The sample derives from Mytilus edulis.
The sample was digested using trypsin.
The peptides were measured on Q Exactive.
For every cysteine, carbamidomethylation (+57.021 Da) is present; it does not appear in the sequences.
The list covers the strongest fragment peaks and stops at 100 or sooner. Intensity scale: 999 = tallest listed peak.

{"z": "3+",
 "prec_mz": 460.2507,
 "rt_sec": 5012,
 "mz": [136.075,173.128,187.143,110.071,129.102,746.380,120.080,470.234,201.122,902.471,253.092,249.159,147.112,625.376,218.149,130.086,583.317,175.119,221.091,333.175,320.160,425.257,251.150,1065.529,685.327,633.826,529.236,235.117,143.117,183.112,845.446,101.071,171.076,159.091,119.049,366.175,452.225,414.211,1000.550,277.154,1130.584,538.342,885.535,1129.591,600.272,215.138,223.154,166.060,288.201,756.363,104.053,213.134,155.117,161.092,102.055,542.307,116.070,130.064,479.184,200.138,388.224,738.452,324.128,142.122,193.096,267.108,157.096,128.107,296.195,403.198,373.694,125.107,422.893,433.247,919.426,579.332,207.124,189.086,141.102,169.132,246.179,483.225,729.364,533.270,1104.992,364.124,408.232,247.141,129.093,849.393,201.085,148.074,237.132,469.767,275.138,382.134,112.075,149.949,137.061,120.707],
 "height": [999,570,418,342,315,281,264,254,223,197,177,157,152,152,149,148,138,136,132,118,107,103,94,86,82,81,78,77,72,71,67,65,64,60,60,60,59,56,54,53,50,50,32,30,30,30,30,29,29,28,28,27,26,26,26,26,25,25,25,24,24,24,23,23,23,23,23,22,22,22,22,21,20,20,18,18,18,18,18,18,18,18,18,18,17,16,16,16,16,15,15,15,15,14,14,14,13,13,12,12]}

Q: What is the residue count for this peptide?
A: The peptide is 12 residues long.

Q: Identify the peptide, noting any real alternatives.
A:
#1 LSLYGVYLHDAK [high, 99%]

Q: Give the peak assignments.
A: 147.11: y1; 218.15: y2; 333.18: y3; 470.23: y4; 583.32: y5; 746.38: y6; 373.69: y6^2; 845.45: y7; 902.47: y8; 1065.53: y9; 533.27: y9^2; 201.12: b2; 129.10: y1-18; 130.09: y1-17; 200.14: y2-18; 452.23: y4-18; 183.11: b2-18; 296.20: b3-18; 173.13: a2; 157.10: int GV; 193.10: int YG-28; 221.09: int YG; 223.15: int LH-28; 249.16: int LY-28; 251.15: int LH; 253.09: int HD; 277.15: int LY; 320.16: int YGV; 324.13: int HDA; 366.18: int LHD; 414.21: int YLH; 483.23: int YGVY; 529.24: int YLHD; 110.07: imm(H); 136.08: imm(Y)

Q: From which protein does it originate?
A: FERM domain-containing protein (MEDL_69105, A0A8S3VJT5), residues 286 to 297; the same sequence is also encoded elsewhere (other genes: 1).

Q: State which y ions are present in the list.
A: y1, y2, y3, y4, y5, y6, y7, y8 and y9.

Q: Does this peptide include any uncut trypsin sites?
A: None present.

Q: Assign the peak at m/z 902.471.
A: The identity of the m/z 902.471 peak is y8: the last 8 residues (GVYLHDAK), charge 1+.